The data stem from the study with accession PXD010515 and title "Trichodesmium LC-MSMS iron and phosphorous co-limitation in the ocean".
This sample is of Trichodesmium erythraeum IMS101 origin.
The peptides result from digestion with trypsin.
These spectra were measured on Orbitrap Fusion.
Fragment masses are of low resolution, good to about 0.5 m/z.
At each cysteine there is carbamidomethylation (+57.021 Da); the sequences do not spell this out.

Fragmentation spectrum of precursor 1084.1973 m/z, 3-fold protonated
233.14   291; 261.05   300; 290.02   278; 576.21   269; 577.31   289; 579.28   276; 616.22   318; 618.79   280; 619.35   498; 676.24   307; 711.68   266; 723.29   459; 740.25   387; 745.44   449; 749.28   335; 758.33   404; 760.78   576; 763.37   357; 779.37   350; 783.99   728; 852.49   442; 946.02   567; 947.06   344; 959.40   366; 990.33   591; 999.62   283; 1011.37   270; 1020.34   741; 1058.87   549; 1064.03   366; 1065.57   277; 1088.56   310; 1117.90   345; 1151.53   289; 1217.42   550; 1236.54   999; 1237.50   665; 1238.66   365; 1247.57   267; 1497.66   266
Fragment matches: 576.21 y5, 852.49 y7 +LY, 1236.54 y11, 618.79 y11^2, 1217.42 y22^2, 1065.57 y9-17, 1151.53 b10-18, 1247.57 b23-18^2, 579.28 a5, 1237.50 y11 iso1
Interpretation: FACEVNPHTIQVSIASPYPGTELYTQAEK
How sure: tentative
Other possibilities: none